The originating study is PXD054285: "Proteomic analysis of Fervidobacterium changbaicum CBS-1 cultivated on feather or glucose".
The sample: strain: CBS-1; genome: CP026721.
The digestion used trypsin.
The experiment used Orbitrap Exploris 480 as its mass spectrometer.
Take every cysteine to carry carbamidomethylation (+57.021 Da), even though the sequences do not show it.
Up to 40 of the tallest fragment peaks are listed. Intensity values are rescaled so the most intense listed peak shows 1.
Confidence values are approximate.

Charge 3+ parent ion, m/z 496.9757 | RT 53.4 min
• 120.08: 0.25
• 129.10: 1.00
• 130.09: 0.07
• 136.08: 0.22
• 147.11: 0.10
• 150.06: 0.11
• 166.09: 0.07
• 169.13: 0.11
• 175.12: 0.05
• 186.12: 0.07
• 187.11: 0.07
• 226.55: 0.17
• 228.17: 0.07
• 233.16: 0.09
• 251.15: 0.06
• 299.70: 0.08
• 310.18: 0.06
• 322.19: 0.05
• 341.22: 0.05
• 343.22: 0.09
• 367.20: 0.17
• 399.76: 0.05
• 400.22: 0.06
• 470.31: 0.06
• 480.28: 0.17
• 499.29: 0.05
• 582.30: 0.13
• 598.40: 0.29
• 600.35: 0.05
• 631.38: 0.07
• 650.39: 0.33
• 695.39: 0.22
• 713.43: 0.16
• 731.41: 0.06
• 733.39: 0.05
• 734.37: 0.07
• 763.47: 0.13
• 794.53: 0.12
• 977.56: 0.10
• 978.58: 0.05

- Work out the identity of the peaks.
  y1-H2O (129.10), y1-NH3 (130.09), imm(Y) (136.08), y1 (147.11), b2 (228.17), y2 (310.18), GIIG internal (341.22), y3 (367.20), VGKD internal (400.22), y4 (480.28), y12²⁺ (631.38), y6 (650.39), y7 (763.47), y9 (977.56)

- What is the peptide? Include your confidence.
    VKVGKDVIGIIGYK [99%]

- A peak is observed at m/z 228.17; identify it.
  It is b2 at m/z 228.17: the first 2 residues (VK), charge 1+.